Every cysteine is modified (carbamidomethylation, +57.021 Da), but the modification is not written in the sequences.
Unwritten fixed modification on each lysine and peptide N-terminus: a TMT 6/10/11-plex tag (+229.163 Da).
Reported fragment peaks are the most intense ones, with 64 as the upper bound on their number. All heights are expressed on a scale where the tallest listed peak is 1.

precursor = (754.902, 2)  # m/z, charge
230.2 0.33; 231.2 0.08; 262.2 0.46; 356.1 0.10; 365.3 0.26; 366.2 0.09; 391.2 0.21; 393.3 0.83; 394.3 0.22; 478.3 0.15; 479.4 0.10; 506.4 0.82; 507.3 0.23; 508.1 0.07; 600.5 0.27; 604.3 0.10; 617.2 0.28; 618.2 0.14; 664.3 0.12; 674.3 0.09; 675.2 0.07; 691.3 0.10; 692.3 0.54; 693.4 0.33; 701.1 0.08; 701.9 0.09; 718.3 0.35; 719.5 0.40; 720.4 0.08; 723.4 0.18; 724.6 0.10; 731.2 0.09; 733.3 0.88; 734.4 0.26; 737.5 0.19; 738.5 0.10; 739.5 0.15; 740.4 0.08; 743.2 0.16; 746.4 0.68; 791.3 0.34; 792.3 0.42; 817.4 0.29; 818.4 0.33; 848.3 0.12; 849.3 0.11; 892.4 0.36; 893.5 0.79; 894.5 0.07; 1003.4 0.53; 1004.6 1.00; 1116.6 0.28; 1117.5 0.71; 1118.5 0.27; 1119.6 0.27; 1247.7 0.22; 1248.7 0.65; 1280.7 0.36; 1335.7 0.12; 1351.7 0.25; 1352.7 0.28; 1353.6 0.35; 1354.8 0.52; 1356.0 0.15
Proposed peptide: YIWVTPEESR
Estimated confidence: near certain
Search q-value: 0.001
From protein: Uncharacterized protein (PAPYR_6440, A0ABQ8UF94)
Residues: 212-221
Specificity: one end was not made by the enzyme
Identified fragments:
- y2, 262.2
- a1, 365.3
- y3, 391.2
- b1, 393.3
- b1 13C, 394.3
- a2, 478.3
- b2, 506.4
- b2 13C, 507.3
- y5, 617.2
- y5 13C, 618.2
- a3, 664.3
- b3-H2O, 674.3
- b3, 692.3
- y6, 718.3
- y7, 817.4
- b5, 892.4
- y8, 1003.4
- y9, 1116.6
- b8, 1247.7

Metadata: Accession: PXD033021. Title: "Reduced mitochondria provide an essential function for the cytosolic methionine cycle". The sample was obtained from Paratrimastix pyriformis. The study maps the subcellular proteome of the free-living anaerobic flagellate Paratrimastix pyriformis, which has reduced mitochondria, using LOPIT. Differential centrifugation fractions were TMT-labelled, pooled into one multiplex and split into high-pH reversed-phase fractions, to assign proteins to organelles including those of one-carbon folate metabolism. Recorded for this sample: material: cells; tmt channels: differential centrifugation subcellular fractions (LOPIT). The digest was prepared with trypsin. Data were collected with CID fragmentation on Orbitrap Fusion. Fragment m/z values are accurate only to about 0.5.